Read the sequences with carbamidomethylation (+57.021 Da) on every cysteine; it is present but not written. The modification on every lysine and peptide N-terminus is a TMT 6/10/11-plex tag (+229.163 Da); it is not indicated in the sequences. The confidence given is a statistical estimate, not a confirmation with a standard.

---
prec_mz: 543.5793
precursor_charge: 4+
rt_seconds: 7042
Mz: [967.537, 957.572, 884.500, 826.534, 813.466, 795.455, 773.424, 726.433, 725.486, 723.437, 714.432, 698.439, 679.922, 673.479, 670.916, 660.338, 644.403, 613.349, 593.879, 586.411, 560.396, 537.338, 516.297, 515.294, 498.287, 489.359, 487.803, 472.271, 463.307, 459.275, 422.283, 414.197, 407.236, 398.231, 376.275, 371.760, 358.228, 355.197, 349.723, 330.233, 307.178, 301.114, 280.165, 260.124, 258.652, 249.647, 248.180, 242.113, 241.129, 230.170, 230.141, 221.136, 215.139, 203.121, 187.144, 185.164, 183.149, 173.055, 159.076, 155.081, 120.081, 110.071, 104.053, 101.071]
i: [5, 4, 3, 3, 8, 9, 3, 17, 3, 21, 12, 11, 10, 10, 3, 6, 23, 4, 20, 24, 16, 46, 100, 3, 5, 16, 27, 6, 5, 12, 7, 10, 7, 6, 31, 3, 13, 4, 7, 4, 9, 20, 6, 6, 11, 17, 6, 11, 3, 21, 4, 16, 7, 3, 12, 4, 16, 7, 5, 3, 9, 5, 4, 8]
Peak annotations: 516.297 [b3] | 537.338 [y7^2+] | 376.275 [y1] | 487.803 [y6^2+] | 586.411 [y3] | 644.403 [y9^2+] | 723.437 [y11^2+] | 230.170 [cleaved tag] | 593.879 [y8^2+] | 726.433 [b5] | 489.359 [y2] | 358.228 [b1] | 714.432 [y11-H2O^2+] | 187.144 [internal TL-CO] | 459.275 [b2] | 242.113 [internal SAT-H2O] | 698.439 [a5] | 679.922 [y10^2+] | 795.455 [b6-H2O] | 813.466 [b6] | 101.071 [immonium Q] | 215.139 [internal TL] | 422.283 [y5^2+] | 260.124 [internal SAT] | 498.287 [b3-H2O] | 159.076 [internal TG] | 967.537 [b8-H2O] | 104.053 [immonium M] | 355.197 [internal GPIS] | 613.349 [b4] | 957.572 [y6-NH3] | 330.233 [a1] | 826.534 [y5-NH3] | 670.916 [y10-H2O^2+] | 155.081 [internal GP] | 725.486 [y4-NH3] | 371.760 [y4^2+] | 884.500 [b7]
Proposed peptide: QTGPISATLVMTRPIK [99%]
Mods: only the fixed ones
Calculated monoisotopic mass: 2170.2913 Da
Precursor mass error: -1.5 ppm
Backbone bonds with an ion: 15 of 15
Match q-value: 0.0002
Order taken from the database: none

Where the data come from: Origin (species): Mus musculus. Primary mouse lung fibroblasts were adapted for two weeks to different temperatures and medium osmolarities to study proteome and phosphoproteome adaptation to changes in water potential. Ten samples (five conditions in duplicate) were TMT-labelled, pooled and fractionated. Experimental condition: material: primary lung fibroblasts; tmt channels: control, hypoosmotic, hyperosmotic, low temperature, high temperature (duplicates) mixed in one run. Protease used: trypsin. Instrument = Q Exactive; fragmentation = HCD.